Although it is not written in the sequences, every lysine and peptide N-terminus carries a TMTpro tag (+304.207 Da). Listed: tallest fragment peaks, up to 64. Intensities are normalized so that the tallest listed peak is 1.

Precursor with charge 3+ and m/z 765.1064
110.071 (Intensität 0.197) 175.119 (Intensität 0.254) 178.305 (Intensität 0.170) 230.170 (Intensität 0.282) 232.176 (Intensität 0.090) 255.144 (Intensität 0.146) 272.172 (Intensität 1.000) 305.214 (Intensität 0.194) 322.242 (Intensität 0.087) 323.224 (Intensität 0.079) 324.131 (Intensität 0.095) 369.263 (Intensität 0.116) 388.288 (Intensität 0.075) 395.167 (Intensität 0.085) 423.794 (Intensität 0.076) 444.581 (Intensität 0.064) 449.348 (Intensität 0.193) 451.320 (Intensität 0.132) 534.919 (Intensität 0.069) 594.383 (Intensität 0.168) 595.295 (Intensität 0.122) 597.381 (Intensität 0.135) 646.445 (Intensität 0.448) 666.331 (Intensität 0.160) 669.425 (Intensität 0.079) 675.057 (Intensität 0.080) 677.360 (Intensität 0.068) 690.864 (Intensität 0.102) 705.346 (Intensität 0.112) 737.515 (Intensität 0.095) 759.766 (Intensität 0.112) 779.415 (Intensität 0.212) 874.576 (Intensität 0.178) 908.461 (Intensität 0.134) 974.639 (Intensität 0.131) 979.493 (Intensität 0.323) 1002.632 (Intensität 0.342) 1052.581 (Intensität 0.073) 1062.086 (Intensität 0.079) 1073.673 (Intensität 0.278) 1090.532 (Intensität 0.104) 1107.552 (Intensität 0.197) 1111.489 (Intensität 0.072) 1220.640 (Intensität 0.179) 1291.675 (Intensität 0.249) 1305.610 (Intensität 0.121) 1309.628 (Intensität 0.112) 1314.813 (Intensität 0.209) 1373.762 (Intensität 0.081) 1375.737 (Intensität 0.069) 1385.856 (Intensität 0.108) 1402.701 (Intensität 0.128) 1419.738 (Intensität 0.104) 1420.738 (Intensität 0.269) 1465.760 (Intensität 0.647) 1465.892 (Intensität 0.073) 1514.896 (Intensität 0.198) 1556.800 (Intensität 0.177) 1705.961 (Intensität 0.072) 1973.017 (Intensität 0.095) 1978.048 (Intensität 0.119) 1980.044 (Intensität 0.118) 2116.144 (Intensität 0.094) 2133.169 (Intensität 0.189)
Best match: KHQALQAEIAGHEPR (confidence 99%)
Theoretical neutral mass: 2292.2948 Da | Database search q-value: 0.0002 | Neutral mass: 2292.297 Da | Order not shown by the fragments: G11-E13
Peak labels: 175.12 = y1, 272.17 = y2, 595.30 = y5, 666.33 = y6, 779.42 = y7, 908.46 = y8, 979.49 = y9, 1107.55 = y10, 1220.64 = y11, 1291.68 = y12, 1419.74 = y13, 1556.80 = y14, 737.52 = b1, 369.26 = b1²⁺, 874.58 = b2, 1002.63 = b3, 1073.67 = b4, 1314.81 = b6, 1385.86 = b7, 1514.90 = b8, 255.14 = y2-NH3, 1090.53 = y10-NH3, 1402.70 = y13-NH3, 974.64 = a3, 324.13 = int(GHE), 395.17 = int(AGHE), 110.07 = Imm-H, 305.21 = intact tag

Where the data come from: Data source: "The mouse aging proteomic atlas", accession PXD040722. Sampled organism(s): Mus musculus. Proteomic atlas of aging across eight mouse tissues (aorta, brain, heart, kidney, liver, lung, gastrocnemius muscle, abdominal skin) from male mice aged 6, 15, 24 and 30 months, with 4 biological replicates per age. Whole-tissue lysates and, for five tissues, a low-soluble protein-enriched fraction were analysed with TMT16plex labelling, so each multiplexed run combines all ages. Experimental condition: strain: C57BL/6J; genotype: wild type; mixed in run: ages 6, 15, 24 and 30 months. The peptides result from digestion with trypsin. Tandem mass spectra were obtained on Orbitrap Fusion Lumos.